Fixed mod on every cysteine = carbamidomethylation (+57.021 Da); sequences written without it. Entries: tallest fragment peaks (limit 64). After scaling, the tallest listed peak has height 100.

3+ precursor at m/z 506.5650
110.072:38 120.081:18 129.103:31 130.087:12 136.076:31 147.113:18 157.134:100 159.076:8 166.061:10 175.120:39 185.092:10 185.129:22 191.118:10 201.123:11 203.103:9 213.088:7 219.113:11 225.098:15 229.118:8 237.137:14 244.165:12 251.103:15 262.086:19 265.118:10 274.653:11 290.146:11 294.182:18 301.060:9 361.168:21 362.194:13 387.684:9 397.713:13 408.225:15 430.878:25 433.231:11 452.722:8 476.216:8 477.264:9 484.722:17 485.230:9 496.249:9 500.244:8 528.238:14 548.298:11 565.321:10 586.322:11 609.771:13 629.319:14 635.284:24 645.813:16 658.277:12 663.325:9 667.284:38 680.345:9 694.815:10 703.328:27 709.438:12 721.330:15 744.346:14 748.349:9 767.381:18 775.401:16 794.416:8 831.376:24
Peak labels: 175.12 = y1, 629.32 = y5, 744.35 = y6, 831.38 = y7, 484.72 = y8++, 528.24 = y9++, 609.77 = y10++, 667.28 = y11++, 185.13 = b2, 565.32 = y5-CH4SO, 680.35 = y6-CH4SO, 767.38 = y7-CH4SO, 452.72 = y8-CH4SO++, 635.28 = y11-CH4SO++, 658.28 = y11-H2O++, 157.13 = a2, 485.23 = precursor-CH4SO+++, 110.07 = imm. H, 136.08 = imm. Y
Potential peptides: {"ALDYSHSN[+0.9840]GIM[+15.9949]HR": 0.90, "ALDYSHSN[+0.9840]GIMH[+15.9949]R": 0.05}
Too few site-determining ions to place the modification firmly.
PTMs: deamidation on N8 and oxidation on M11
Formula: C63H96N20O22S
Source protein: non-specific serine/threonine protein kinase (Esi_0174_0014, D8LGL7)
Residues whose order the peaks leave open: A1-L2, G9-H12

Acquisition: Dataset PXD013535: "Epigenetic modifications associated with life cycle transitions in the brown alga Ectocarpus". Sample species: Ectocarpus siliculosus. The study surveys histone post-translational modifications in the brown alga Ectocarpus by mass spectrometry of gel-purified histones. It combines this census with ChIP-seq and RNA-seq of sporophyte and gametophyte generations to relate histone marks to generation-biased gene expression. The deposited runs are identification runs. Sample details: strain: Ec32; material: histones from isolated nuclei; extract: acid-extracted histones, SDS-PAGE gel band, protease digest. The digestion used trypsin. Setup: Q Exactive HF-X, HCD.